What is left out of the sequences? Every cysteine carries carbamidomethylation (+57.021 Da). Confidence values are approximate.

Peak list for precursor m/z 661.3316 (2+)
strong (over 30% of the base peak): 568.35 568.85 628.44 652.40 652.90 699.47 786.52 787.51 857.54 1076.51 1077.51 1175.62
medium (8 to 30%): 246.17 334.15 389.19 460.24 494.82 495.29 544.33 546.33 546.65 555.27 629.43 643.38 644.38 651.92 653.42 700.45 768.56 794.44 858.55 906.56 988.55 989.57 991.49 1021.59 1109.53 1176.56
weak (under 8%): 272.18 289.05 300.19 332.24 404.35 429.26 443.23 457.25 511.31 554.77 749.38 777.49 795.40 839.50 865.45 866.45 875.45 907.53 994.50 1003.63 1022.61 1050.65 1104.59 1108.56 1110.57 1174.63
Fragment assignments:
- 246.17: y2
- 334.15: b3
- 429.26: y8++
- 494.82: y9++
- 568.35: y10++
- 628.44: y5
- 629.43: y5 isotope
- 652.40: precursor-H2O++
- 699.47: y6
- 700.45: y6 isotope
- 768.56: y7-H2O
- 786.52: y7
- 787.51: y7 isotope
- 839.50: y8-H2O
- 857.54: y8
- 858.55: y8 isotope
- 988.55: y9
- 1076.51: b10
- 1077.51: b10 isotope
- 1175.62: b11
- 1176.56: b11 isotope
Peptide matches:
1. GEFMASAPREVK (almost certain)
Formula: C57H92N16O18S
Calculated monoisotopic mass: 1320.6496 Da
Mass error: -0.7 ppm
Explained intensity: 62%
Observed mass: 1320.649 Da
Order taken from the database: G1-E2, P8-E10

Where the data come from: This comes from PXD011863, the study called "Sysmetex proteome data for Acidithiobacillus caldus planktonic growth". Organism: Acidithiobacillus caldus. Recorded for this sample: material: planktonic cells. The peptides come from proteins digested with trypsin. Acquired on LTQ Orbitrap Elite. Fragment masses are of low resolution, good to about 0.5 m/z.